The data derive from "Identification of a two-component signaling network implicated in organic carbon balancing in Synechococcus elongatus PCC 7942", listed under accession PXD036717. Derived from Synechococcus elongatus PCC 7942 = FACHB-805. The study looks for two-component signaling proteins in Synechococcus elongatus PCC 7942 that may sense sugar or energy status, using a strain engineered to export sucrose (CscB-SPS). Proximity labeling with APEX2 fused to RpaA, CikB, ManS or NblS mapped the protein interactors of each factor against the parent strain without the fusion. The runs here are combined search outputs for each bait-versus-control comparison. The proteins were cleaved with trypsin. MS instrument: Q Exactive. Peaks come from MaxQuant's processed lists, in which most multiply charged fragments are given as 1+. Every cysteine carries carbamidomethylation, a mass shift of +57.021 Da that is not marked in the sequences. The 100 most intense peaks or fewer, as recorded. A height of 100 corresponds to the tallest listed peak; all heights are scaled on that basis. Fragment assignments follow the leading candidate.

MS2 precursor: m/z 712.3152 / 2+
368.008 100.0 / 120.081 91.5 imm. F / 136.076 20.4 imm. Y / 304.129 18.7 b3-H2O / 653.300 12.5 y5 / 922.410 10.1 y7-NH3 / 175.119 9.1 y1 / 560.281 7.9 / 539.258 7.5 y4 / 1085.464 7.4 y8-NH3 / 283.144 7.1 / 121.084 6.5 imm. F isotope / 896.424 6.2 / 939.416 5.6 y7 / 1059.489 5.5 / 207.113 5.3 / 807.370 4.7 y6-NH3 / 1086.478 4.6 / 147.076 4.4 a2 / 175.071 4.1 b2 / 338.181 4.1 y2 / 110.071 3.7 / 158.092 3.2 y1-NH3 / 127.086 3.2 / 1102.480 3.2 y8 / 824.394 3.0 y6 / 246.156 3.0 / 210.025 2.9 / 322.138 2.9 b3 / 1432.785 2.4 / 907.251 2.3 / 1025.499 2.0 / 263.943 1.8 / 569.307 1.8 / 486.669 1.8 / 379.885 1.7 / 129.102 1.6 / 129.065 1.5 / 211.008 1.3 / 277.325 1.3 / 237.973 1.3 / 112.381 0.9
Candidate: SSFYDK(+43.01)NSNYR
Conf.: good
Calculated mass: 1422.6164 Da
Precursor mass error: -0.4 ppm
Matched intensity: 56%
Protein: Phycobilisome rod-core linker polypeptide (Synpcc7942_2030, Q31LK9)
Residues: 92-102
Observed mass: 1422.616 Da
Residues the ladder does not order: S8-N9